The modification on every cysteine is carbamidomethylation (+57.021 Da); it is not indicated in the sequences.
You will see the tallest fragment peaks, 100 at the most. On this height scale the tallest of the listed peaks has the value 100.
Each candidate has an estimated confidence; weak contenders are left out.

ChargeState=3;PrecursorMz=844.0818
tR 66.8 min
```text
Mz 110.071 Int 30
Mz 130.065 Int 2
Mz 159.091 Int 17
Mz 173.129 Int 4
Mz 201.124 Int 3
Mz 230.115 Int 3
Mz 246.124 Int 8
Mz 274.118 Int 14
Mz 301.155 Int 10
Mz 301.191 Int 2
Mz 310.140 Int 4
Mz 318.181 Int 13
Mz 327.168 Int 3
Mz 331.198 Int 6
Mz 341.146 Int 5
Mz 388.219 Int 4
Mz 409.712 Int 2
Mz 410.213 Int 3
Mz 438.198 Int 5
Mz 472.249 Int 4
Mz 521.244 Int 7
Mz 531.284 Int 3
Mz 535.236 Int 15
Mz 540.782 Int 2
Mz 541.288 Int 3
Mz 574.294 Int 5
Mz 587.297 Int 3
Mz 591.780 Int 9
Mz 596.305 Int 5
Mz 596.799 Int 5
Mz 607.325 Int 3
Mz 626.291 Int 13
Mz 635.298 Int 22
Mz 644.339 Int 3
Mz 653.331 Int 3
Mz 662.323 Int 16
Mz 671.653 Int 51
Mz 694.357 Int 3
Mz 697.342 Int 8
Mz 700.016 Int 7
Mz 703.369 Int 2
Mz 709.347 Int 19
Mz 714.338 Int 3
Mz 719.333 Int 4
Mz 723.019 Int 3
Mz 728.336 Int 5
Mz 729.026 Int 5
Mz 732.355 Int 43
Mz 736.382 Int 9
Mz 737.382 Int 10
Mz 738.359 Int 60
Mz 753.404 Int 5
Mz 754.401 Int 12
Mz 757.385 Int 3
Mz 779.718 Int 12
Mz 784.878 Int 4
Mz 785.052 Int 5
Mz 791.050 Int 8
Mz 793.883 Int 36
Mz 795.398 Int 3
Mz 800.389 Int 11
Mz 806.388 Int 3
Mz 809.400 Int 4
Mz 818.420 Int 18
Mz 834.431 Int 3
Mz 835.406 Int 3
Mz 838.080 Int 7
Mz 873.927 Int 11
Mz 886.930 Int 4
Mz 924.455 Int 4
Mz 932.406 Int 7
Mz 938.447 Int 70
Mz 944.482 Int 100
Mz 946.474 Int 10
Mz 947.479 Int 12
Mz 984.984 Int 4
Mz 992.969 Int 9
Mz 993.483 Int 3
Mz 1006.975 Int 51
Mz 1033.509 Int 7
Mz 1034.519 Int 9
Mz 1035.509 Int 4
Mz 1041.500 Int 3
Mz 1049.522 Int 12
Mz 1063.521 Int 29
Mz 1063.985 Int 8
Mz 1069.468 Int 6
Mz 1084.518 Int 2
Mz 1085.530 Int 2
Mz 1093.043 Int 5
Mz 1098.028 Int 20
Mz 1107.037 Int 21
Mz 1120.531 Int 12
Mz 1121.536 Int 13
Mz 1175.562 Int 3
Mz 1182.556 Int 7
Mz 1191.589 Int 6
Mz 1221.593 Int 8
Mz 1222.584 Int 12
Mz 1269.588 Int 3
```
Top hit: SIDRPFIDPQRYEEEHLSWL [high]
Modified residues: none; Molecular formula: C115H168N30O35; Precursor error: -2.1 ppm; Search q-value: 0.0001; Source protein: Vacuolar protein sorting-associated protein 18 homolog (Vps18, Q8R307); Position in protein: 954-973; Taxon: Mus musculus; Precursor neutral mass: 2529.224 Da
Ions assigned: imm(H) (110.071), imm(W) (159.091), a(2) (173.129), b(2) (201.124), SW-CO internal (246.124), SW internal (274.118), y(2) (318.181), DPQ internal (341.146), b(4) (472.249), y(12)-H2O 2+ (784.878), y(12) 2+ (793.883), b(13)-H2O 2+ (800.389), b(13) 2+ (809.400), prec-H2O 3+ (838.080), b(14) 2+ (873.927), b(15) 2+ (938.447), b(8) (944.482), b(16) 2+ (1006.975), b(17) 2+ (1063.521), b(18)-H2O 2+ (1098.028), b(18) 2+ (1107.037)

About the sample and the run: Species listed for the study: Homo sapiens and Mus musculus. The sample: strain: C57BL/6; material: cerebellum; genotype: wild type; extract: whole tissue lysate (8 M urea); method: Orbitrap Exploris 480. Protease used: trypsin. Method used for fragmentation: HCD.